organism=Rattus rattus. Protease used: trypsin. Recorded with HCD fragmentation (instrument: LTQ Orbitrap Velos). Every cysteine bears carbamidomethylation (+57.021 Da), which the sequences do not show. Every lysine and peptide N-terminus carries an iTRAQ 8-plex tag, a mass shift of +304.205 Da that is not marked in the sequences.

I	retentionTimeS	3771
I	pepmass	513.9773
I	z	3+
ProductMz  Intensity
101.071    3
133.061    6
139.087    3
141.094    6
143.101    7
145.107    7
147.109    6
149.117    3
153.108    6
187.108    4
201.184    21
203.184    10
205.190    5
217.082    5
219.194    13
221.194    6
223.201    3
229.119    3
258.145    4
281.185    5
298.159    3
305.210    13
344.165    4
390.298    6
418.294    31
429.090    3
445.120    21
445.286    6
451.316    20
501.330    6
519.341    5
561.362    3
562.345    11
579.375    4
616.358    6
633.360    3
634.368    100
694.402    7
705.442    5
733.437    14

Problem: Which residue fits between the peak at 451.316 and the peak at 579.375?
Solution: They sit 128.059 apart, and that matches glutamine (Q) (residue mass 128.059).

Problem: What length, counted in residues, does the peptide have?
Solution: Number of residues: 8.

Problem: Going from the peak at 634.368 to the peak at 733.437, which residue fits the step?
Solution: Observed 99.069, residue mass 99.068, matched to valine (V).

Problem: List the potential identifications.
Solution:
* ITDVLDQK (confidence 99%)

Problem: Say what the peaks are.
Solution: 634.368 is b3 | 418.294 is b1 | 451.316 is y1 | 733.437 is b4 | 305.210 is cleaved tag | 562.345 is y2-NH3 | 694.402 is y3 | 616.358 is b3-H2O | 501.330 is b2-H2O | 390.298 is a1 | 519.341 is b2 | 217.082 is int(TD) | 705.442 is a4 | 579.375 is y2 | 229.119 is int(LD) | 101.071 is immonium Q | 561.362 is y2-H2O